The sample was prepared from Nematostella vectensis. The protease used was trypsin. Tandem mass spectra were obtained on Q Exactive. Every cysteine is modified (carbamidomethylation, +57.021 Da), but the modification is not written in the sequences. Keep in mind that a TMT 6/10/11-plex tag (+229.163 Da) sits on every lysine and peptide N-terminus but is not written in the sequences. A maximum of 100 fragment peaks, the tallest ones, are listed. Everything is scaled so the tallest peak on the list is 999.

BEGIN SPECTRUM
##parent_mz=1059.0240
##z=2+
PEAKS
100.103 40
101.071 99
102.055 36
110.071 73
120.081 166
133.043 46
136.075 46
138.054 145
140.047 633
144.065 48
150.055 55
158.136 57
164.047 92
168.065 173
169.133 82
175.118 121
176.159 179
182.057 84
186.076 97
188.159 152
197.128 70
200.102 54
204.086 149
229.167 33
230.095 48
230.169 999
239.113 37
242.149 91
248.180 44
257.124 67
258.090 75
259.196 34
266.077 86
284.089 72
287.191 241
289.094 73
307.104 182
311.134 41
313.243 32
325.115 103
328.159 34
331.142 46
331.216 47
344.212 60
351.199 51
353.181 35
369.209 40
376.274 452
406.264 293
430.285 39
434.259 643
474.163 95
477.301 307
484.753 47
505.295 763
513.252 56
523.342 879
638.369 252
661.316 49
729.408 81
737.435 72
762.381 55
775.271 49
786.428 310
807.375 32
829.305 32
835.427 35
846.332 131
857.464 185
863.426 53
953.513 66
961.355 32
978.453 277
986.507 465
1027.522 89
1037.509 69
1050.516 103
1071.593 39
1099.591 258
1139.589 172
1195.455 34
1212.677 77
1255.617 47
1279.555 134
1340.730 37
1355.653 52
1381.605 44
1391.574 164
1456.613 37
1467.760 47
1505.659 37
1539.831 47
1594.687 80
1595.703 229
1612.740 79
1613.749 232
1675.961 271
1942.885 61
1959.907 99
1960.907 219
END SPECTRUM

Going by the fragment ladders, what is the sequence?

Taking the precursor at m/z 1059.0240 with its charge of 2+, we get a neutral mass of 2116.033 Da.

Starting from water plus a proton (19.018), the y series reads from the C-terminus:
y1 376.274: +357.256 = K(+229.16)
y2 523.342: +147.068 = F
y3 638.369: +115.027 = D
y4 737.435: +99.066 = V
y6 953.513: +216.078 = tentatively D + T, or E + S, order unknown
y7 1139.589: +186.076 = W
y9 1355.653: +216.064 = tentatively D + T, or E + S, order unknown
y11 1612.740: +257.087 = tentatively C(+57.02) + P, or E + Q, order unknown
Final y -> MH+: 504.30 = tentatively F + Q, after taking off the terminal +229.16, order unknown

Starting from a proton (1.007), the b series reads from the N-terminus:
b1 287.191: +286.184 = G with the terminal +229.16
b2 434.259: +147.068 = F
b3 505.295: +71.036 = A
b5 762.381: +257.086 = tentatively C(+57.02) + P, or E + Q, order unknown
b6 863.426: +101.045 = T
b7 978.453: +115.027 = D
b9 1279.555: +301.102 = tentatively D + W, order unknown
b 1594.687: +315.132 = tentatively E + W, order unknown
Last b -> MH+ - H2O (whole peptide): 504.34 = tentatively F + K(+229.16), order unknown

Across the two ladders, b 1279.555 to the complement of y 953.513: 115.02 = D
Across the two ladders, b 1279.555 to the complement of y 737.435: 101.06 = T

Together the steps give GFA{257.086}TDWDTVDFK, with each open stretch written as its mass.

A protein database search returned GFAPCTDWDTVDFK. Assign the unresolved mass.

PC(+57.02) accounts for the 257.086 gap (calc. 257.083).
Total: 2116.034 Da calculated, 2116.033 Da from the precursor.

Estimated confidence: firm
Identified fragments: y1 (376.274), y2 (523.342), y3 (638.369), y4 (737.435), y6 (953.513), y7 (1139.589), y9 (1355.653), y11 (1612.740), b1 (287.191), b2 (434.259), b3 (505.295), b5 (762.381), b6 (863.426), b7 (978.453), b9 (1279.555), b12 (1594.687), a1 (259.196), a2 (406.264), a3 (477.301), a6 (835.427), parent-NH3++ (1050.516), internal-PCTD (474.163), internal-PCTDWD (775.271), immonium F (120.081), immonium C(cam) (133.043), whole tag (230.169)